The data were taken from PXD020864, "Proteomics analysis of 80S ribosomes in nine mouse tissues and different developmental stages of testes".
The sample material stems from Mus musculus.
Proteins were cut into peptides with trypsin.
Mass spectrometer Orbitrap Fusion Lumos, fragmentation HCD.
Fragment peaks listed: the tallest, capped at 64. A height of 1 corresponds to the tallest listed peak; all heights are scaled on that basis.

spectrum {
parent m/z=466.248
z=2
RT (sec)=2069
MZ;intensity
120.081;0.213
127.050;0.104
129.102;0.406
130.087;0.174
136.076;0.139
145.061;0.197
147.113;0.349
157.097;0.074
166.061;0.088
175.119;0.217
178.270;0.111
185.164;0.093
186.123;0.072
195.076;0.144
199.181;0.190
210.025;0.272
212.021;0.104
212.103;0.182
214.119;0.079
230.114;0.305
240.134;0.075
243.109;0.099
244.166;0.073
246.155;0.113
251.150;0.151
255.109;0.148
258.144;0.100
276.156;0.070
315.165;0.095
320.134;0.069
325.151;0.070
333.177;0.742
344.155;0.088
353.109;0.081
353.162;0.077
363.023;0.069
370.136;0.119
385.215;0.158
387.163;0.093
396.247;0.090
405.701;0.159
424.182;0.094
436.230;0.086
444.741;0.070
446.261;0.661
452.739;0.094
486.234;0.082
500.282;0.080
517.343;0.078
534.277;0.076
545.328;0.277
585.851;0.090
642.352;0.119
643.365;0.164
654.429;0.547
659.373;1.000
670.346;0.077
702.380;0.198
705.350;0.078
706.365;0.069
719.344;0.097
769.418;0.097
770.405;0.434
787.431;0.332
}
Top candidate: (carb)-TQNVLGEK - 90%
Elemental formula: C38H66N12O15; Matched intensity: 53%; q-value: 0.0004; Source protein: Small ribosomal subunit protein uS3 (Rps3, P62908); Residues: 55-62; Protein's organism: Mus musculus
Fragment ions: 659.37 -> y6, 333.18 -> y3, 446.26 -> y4, 770.41 -> y7-NH3, 129.10 -> y1-H2O, 147.11 -> y1, 787.43 -> y7, 545.33 -> y5, 145.06 -> b1, 130.09 -> y1-NH3, 385.22 -> y7-H2O 2+, 255.11 -> b2-H2O, 642.35 -> y6-NH3, 370.14 -> b3-NH3, 258.14 -> y2-H2O, 243.11 -> internal-QN, 769.42 -> y7-H2O, 315.17 -> y3-H2O, 387.16 -> b3, 486.23 -> b4, 214.12 -> internal-NV, 186.12 -> internal-NV-CO, 276.16 -> y2